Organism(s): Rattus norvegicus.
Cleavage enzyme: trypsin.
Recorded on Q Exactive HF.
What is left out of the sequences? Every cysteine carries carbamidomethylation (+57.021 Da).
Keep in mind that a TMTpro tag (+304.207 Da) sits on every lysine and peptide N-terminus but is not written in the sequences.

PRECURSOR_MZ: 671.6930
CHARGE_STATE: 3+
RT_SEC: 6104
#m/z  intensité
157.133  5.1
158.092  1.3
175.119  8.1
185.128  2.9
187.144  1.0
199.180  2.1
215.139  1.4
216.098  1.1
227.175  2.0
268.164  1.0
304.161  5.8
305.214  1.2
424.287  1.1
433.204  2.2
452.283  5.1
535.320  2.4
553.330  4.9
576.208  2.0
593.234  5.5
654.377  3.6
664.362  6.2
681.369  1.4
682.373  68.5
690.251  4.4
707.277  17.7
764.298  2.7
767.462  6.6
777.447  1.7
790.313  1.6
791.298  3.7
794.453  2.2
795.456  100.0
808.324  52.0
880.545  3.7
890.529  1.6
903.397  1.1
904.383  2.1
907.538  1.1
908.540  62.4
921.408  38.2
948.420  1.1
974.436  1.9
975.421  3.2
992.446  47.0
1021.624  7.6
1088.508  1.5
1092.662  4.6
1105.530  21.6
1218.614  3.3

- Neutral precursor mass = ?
  Multiplying (m/z − 1.00728) by 3 gives a neutral mass of 2012.057 Da.

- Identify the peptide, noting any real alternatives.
  FTELLLAITNCEER, probability 0.99

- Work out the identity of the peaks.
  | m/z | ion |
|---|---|
| 157.133 | internal LA-CO |
| 158.092 | y1-NH3 |
| 175.119 | y1 |
| 185.128 | internal LA |
| 187.144 | internal IT-CO |
| 199.180 | internal LL-CO |
| 215.139 | internal IT |
| 216.098 | internal TN |
| 227.175 | internal LL |
| 304.161 | y2 |
| 305.214 | intact tag |
| 424.287 | a1 |
| 433.204 | y3 |
| 452.283 | b1 |
| 535.320 | b2-H2O |
| 553.330 | b2 |
| 576.208 | y4-NH3 |
| 593.234 | y4 |
| 654.377 | a3 |
| 664.362 | b3-H2O |
| 682.373 | b3 |
| 690.251 | y5-NH3 |
| 707.277 | y5 |
| 767.462 | a4 |
| 777.447 | b4-H2O |
| 790.313 | y6-H2O |
| 791.298 | y6-NH3 |
| 795.456 | b4 |
| 808.324 | y6 |
| 880.545 | a5 |
| 890.529 | b5-H2O |
| 903.397 | y7-H2O |
| 904.383 | y7-NH3 |
| 908.540 | b5 |
| 921.408 | y7 |
| 974.436 | y8-H2O |
| 975.421 | y8-NH3 |
| 992.446 | y8 |
| 1021.624 | b6 |
| 1088.508 | y9-NH3 |
| 1092.662 | b7 |
| 1105.530 | y9 |
| 1218.614 | y10 |

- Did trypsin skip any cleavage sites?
  Count: 0.

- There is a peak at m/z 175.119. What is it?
  m/z 175.119 is assigned as y1, that is, the last residue (R), charge 1+.

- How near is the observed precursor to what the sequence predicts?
  The computed m/z is 671.6930; the error is therefore -0.1 ppm.